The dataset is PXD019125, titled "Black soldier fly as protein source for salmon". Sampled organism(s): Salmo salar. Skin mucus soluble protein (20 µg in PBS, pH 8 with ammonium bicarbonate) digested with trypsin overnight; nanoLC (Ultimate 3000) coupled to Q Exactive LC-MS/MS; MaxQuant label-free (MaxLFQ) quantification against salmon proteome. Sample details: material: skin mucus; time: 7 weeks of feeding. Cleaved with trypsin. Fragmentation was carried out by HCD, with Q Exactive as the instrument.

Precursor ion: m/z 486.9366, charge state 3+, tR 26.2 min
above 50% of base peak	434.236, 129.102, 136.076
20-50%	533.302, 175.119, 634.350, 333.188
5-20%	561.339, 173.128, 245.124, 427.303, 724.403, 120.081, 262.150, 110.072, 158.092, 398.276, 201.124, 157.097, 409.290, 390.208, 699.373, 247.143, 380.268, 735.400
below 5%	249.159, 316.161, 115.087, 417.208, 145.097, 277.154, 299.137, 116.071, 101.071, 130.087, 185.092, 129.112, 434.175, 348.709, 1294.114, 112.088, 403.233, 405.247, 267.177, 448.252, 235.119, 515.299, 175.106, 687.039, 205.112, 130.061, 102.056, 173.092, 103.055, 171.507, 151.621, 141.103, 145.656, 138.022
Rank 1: GVKLYYTTVTASR
Reliability: secure
PTMs: none
Chemical formula: C66H107N17O20
Error: +0.1 ppm
Intensity explained: 81%
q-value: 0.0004
Labelled peaks: R-NH3 immonium 112.088 | a2 129.102 | R immonium 129.112 | Y immonium 136.076 | internal-TA-CO 145.097 | b2 157.097 | y1-NH3 158.092 | internal-TA 173.092 | internal-TV-CO 173.128 | y1 175.119 | internal-TV 201.124 | y2-NH3 245.124 | internal-LY-CO 249.159 | y2 262.150 | internal-LY 277.154 | y3-NH3 316.161 | y3 333.188 | b4-H2O 380.268 | b4 398.276 | internal-KLY 405.247 | y4-NH3 417.208 | y4 434.236 | y5-H2O 515.299 | y5 533.302 | b5 561.339 | y6 634.350 | b6 724.403 | y7 735.400